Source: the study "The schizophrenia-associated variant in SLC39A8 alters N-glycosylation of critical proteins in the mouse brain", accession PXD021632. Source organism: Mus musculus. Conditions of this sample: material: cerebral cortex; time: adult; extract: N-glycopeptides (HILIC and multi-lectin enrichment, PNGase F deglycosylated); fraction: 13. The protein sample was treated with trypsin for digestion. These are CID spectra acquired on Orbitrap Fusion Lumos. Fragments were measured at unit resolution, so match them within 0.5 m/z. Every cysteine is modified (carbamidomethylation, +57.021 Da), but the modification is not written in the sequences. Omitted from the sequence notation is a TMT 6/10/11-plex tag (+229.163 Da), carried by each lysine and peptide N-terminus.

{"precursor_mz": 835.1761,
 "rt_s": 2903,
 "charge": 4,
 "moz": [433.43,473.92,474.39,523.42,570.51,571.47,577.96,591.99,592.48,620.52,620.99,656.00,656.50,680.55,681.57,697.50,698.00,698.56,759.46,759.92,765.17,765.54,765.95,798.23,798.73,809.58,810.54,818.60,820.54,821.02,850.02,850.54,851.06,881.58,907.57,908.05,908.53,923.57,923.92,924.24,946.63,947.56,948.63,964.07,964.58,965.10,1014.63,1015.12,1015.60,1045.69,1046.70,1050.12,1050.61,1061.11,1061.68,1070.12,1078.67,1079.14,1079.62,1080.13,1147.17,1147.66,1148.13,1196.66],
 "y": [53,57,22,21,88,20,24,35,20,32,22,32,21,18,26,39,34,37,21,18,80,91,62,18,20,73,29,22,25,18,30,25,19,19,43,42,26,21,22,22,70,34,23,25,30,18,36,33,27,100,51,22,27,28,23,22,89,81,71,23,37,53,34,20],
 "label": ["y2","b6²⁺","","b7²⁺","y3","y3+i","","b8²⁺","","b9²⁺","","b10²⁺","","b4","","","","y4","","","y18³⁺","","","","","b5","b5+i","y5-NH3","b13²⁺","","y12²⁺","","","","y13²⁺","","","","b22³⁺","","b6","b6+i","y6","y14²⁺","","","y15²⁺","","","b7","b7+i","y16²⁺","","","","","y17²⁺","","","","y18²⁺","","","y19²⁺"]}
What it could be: {"VFFGEHVHGATIN[Deamidated]FTMENQIHQHGK": 0.85, "VFFGEHVHGATINFTMEN[Deamidated]QIHQHGK": 0.05}
Too few site-determining ions to place the modification firmly.
Formula: C145[13C]8H227N39[15N]2O41S; Calculated mass: 3336.6868 Da; Mass error: -3.4 ppm; Cleavages seen: 14 of 24; Source protein: Synaptic vesicle glycoprotein 2B (Sv2b, Q8BG39); Protein positions: 429-453; Precursor neutral mass: 3336.675 Da; Residues the ladder does not order: V1-G4, F14-Q19, I20-H21, G24-K25